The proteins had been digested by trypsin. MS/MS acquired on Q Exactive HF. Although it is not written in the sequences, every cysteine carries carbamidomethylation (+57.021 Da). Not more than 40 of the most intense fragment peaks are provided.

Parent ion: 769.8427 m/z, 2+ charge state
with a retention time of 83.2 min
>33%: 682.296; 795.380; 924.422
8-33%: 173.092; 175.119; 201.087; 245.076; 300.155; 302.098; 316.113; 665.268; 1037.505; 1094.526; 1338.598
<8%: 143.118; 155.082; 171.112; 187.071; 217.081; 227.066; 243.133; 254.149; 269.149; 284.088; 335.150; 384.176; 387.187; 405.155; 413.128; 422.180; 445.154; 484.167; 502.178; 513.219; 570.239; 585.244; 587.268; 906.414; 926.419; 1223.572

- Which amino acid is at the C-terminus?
  It is arginine (R).

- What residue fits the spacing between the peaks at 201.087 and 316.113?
  A difference of 115.026 is observed; it matches aspartate (D), residue mass 115.027.

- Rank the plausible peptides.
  {"AEDEGIELPYSCR": "very strong, 99%"}

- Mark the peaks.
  {"143.118": "int. GI-CO", "171.112": "int. GI", "173.092": "a2", "175.119": "y1", "187.071": "int. EG", "201.087": "b2", "217.081": "int. ED-CO", "227.066": "int. ED-H2O", "243.133": "int. IE", "245.076": "int. ED", "284.088": "int. DEG-H2O", "300.155": "int. EGI", "302.098": "int. DEG", "316.113": "b3", "335.150": "y2", "405.155": "y3-NH3", "422.180": "y3", "445.154": "b4", "484.167": "b5-H2O", "502.178": "b5", "585.244": "y4", "665.268": "y5-NH3", "682.296": "y5", "795.380": "y6", "906.414": "y7-H2O", "924.422": "y7", "1037.505": "y8", "1094.526": "y9", "1223.572": "y10", "1338.598": "y11"}

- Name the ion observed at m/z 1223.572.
  m/z 1223.572 is assigned as y10, that is, the last 10 residues (EGIELPYSCR), charge 1+.

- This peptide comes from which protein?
  Ferredoxin (LOC100813636, I1K498), residues 79 to 91.

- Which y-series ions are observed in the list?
  y1, y2, y3, y4, y5, y6, y7, y8, y9, y10 and y11.